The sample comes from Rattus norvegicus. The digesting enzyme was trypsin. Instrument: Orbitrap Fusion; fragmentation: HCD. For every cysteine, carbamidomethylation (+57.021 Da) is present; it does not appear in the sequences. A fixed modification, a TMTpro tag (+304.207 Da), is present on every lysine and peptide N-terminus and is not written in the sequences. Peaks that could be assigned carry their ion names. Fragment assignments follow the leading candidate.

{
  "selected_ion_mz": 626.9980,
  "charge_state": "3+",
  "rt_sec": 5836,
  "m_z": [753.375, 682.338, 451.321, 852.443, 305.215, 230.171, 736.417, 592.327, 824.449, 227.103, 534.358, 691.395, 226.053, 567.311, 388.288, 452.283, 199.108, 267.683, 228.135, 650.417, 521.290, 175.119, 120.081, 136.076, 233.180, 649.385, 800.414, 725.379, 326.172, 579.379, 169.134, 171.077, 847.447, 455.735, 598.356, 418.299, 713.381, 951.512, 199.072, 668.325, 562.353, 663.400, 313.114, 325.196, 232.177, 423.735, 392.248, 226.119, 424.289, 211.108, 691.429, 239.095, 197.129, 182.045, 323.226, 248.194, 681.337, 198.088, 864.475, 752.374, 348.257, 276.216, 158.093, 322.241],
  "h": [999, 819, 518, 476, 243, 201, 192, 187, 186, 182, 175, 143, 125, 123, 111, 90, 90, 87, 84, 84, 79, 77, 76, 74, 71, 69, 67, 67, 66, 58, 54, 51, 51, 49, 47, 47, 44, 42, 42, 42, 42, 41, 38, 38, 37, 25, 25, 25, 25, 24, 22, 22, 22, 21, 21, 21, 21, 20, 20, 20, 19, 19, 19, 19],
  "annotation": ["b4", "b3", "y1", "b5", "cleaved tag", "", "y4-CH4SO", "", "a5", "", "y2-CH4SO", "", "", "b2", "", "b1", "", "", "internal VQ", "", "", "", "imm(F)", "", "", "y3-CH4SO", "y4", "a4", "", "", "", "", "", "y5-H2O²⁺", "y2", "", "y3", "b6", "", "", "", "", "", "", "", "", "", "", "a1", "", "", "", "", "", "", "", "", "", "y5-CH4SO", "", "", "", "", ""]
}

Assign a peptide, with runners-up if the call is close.
FDDAVVQSDM(ox)K
Reliability: almost certain, 99%
Not ruled out: none

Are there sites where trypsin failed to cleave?
None were missed.

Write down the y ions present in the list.
y1, y2, y3 and y4.

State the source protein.
Heat shock cognate 71 kDa protein (Hspa8, P63018), residues 78 to 88 (shared; other genes: 4).